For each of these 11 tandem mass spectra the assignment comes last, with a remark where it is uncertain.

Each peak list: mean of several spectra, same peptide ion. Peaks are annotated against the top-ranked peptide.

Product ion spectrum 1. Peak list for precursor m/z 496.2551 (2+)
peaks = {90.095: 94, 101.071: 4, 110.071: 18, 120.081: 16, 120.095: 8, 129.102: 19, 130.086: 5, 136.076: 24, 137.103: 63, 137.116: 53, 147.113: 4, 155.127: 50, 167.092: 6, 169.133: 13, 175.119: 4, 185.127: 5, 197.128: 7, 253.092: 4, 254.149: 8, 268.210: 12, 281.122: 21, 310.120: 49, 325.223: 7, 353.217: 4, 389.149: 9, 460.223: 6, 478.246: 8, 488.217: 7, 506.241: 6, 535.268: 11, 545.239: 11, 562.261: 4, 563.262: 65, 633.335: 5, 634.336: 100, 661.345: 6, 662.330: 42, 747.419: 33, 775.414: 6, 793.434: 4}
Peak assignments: nothing assigned
Matches:
1) C(pyrocam)R(pyrocam)PVGVLK(pyrocam) [60%]

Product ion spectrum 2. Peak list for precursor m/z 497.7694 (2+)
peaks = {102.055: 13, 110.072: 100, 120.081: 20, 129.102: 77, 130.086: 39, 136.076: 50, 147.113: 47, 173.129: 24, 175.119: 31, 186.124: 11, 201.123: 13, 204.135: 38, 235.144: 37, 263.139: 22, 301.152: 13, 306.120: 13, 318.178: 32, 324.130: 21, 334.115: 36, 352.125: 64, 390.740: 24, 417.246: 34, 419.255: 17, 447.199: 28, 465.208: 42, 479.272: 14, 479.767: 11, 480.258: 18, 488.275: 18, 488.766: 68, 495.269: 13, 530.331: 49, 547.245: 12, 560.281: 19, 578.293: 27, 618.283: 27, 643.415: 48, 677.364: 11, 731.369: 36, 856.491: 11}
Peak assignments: imm. H at 110.07, y1-18 at 129.10, precursor-18^2 at 488.77, b3 at 352.13, y5 at 530.33, y6 at 643.42, y1 at 147.11, b4 at 465.21, y1-17 at 130.09, y2 at 204.14, b3-18 at 334.12, y4 at 417.25, y3 at 318.18, b4-18 at 447.20, b5 at 578.29, y7^2 at 390.74, a3 at 324.13, b5-18 at 560.28, y8^2 at 419.26, y3-17 at 301.15, b6 at 677.36, y2-18 at 186.12
Matches:
1) (ac)-DGHLIVNGK [99%]
Modified residues: acetylation on the N-terminus
Taxon: Escherichia coli

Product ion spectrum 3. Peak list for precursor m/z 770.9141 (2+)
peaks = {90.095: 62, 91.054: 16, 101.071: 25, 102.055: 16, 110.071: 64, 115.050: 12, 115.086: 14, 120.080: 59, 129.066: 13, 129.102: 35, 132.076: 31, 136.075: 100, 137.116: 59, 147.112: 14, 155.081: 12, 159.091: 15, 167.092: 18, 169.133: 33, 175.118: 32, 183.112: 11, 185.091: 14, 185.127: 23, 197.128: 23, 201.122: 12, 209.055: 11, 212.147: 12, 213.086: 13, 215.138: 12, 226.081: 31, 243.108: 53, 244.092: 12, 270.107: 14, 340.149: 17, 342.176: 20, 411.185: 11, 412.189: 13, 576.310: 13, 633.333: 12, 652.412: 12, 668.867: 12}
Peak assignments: imm. F at 120.08, y1-18 at 137.12, b2 at 243.11, b2-17 at 226.08, imm. Q at 101.07, b3 at 342.18, y2 at 212.15
Matches:
1) NQVVGTINFQLDGK(+8) [60%]

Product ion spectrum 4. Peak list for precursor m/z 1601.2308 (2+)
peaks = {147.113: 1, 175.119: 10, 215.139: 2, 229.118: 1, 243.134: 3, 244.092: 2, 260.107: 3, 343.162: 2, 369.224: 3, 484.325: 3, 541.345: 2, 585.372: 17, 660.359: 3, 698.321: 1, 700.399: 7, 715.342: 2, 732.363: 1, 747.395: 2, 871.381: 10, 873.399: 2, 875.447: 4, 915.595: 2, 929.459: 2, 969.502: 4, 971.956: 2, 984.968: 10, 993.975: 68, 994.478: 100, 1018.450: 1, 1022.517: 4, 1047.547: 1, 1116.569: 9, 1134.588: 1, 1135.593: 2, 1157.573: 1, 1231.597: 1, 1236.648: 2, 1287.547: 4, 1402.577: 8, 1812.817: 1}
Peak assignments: y18^2 13C at 994.48, y18^2 at 993.98, y18-18^2 at 984.97, y9 at 875.45, y10 at 1022.52, y22-17^2 at 1287.55, y6 at 660.36, y7 at 747.40, y11 at 1135.59, y12 at 1236.65, y1 at 147.11
Matches:
1) KSNPSPYM(ox)FFMQDNDFTLFGASPESSLK [45%]
2) KSNPSPYMFFM(ox)QDNDFTLFGASPESSLK [45%]
Taxon: Escherichia coli

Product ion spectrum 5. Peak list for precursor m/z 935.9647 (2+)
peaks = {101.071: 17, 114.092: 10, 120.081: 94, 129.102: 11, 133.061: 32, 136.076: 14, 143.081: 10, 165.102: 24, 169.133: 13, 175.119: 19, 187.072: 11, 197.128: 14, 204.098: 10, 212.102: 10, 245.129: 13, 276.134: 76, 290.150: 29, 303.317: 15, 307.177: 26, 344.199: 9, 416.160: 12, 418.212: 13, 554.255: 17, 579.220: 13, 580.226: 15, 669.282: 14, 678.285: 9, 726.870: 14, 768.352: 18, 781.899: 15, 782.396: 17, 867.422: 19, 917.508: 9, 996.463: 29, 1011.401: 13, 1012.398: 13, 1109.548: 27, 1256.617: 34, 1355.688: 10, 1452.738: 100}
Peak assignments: imm. F at 120.08, b3 at 290.15, y8 at 996.46, y9 at 1109.55, y1 at 175.12, y7 at 867.42, y6 at 768.35, y4 at 554.26, imm. Q at 101.07, imm. Y at 136.08, y5 at 669.28, b4 at 418.21, b2 at 143.08
Matches:
1) AAFQPVF(deam)LEVVDESYR [99%]
Modified residues: deamidation on F7
Taxon: Escherichia coli

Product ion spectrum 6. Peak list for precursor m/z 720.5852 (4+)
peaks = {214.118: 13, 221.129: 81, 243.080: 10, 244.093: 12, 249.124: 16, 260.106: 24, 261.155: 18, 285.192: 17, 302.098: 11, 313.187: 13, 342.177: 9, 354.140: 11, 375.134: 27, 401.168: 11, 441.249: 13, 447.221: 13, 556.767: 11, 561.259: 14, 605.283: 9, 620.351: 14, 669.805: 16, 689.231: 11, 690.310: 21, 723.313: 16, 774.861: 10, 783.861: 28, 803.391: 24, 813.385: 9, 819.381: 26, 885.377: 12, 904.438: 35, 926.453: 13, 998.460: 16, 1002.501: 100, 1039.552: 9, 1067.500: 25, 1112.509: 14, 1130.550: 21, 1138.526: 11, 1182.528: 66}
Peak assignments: a2 at 221.13, y20-18^2 at 1130.55, y2 at 261.16, b9 at 998.46, b2 at 249.12, b10 at 1112.51, y4 at 447.22, b8 at 885.38, int DTH at 354.14
Matches:
1) TFDTHPEGLNQAEVES(prop)AREQHGENK [90%]
Modified residues: propionylation on S16
Taxon: Escherichia coli

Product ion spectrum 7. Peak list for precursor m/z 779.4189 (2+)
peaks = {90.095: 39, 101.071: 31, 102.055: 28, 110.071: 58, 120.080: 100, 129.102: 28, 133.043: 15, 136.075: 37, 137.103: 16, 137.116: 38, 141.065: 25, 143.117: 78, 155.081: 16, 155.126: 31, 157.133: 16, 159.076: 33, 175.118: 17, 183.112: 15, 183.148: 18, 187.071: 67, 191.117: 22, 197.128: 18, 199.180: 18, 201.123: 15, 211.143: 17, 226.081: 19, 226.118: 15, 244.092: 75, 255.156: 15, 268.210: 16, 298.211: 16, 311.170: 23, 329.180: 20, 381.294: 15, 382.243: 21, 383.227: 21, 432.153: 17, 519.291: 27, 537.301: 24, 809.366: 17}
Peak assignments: b3 at 244.09, b2 at 187.07, a2 at 159.08, imm. E at 102.06, b3-18 at 226.08, imm. C(cam) at 133.04
Matches:
1) GEGIAC(cam)E(cam)AVALLIK(cam) [40%]
2) GE(cam)GIAC(cam)E(cam)AVALLIK [20%]

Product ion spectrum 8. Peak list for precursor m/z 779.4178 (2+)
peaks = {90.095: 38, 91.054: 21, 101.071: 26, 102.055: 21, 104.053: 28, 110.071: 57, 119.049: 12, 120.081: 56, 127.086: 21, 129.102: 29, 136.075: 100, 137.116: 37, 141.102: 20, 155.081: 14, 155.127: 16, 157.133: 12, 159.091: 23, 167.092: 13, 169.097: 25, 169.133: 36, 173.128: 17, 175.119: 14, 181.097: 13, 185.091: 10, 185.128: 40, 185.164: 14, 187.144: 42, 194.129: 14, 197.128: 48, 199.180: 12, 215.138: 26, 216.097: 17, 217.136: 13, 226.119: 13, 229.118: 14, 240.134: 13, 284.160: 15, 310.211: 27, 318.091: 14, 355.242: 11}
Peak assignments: b2-18 at 197.13, a2 at 187.14, y1-18 at 137.12, imm. M at 104.05, b3-18 at 310.21, b2 at 215.14, y1 at 155.13, int SDD at 318.09, y3 at 355.24
Matches:
1) LTLMSDDLTNVTVK(+8) [60%]
2) NIERMINRLGEGR [5%]

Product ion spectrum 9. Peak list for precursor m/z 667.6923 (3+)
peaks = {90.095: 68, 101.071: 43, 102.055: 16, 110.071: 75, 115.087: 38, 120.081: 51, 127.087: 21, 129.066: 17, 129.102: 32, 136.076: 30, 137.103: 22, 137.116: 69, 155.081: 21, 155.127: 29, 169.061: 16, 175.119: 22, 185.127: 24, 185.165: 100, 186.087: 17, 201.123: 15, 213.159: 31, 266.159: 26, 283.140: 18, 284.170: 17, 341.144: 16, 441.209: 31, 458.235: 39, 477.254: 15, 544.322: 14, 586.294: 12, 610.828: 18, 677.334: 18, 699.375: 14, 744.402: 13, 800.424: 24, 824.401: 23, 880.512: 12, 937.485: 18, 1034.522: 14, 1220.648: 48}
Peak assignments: a2 at 185.17, y1-18 at 137.12, imm. F at 120.08, y11 at 1220.65, imm. Q at 101.07, b2 at 213.16, y1 at 155.13, y2-18 at 266.16, y11^2 at 610.83, int GPQ at 283.14, y2 at 284.17, int PAGD at 341.14, imm. E at 102.06, int PAGDK(+8) at 477.25, y4 at 544.32, y6 at 744.40, y7 at 880.51
Matches:
1) VLSGPQAQPAGDK(+8)AEFIEK(+8) [90%]
Modified residues: a heavy SILAC label on K13 and a heavy SILAC label on K19
Taxon: Escherichia coli

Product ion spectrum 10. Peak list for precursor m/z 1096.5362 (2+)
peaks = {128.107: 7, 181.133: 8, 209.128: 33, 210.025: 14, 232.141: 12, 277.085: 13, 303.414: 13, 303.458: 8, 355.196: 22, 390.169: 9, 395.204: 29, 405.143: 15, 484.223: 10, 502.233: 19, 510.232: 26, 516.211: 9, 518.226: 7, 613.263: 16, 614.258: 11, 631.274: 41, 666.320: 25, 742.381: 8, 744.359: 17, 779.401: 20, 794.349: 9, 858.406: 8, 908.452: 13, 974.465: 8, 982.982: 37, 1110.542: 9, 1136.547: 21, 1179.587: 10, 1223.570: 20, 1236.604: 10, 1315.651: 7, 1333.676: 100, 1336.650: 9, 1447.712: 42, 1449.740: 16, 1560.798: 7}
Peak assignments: y13 at 1333.68, y14 at 1447.71, y18^2 at 982.98, y3 at 395.20, y4 at 510.23, y6 at 666.32, y7 at 779.40, int QM(ox)E at 405.14, y8 at 908.45, int M(ox)E at 277.09, y2 at 232.14, b5-18 at 614.26, y12 at 1236.60, y11 at 1179.59, int M(ox)EI at 390.17, y18-17^2 at 974.47, y15 at 1560.80, int QM(ox)EI at 518.23, y13-18 at 1315.65
Matches:
1) (carb)-LAQM(ox)EINPGGTLELGVDYGR [99%]
Modified residues: carbamylation on the N-terminus and oxidation on M4
Taxon: Escherichia coli

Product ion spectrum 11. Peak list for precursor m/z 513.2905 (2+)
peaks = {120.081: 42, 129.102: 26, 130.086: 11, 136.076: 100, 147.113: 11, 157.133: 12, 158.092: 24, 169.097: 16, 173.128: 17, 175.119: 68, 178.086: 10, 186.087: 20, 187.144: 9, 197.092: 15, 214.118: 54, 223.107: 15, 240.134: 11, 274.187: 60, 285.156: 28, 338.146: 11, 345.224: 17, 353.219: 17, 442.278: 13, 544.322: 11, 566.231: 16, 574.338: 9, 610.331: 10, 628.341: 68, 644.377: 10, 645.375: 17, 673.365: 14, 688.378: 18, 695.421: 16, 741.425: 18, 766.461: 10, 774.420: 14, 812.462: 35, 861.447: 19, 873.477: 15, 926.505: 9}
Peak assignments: y6 at 628.34, y1 at 175.12, b2 at 214.12, y8 at 812.46, b3 at 285.16, y1-17 at 158.09, y7 at 741.43, b2-17 at 197.09, y4 at 442.28, y6-18 at 610.33, y9 at 926.51
Matches:
1) VNAIS(fo)AGPIR [99%]
Modified residues: formylation on S5
Taxon: Escherichia coli

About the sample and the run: This one is from Escherichia coli. Fragmentation = HCD.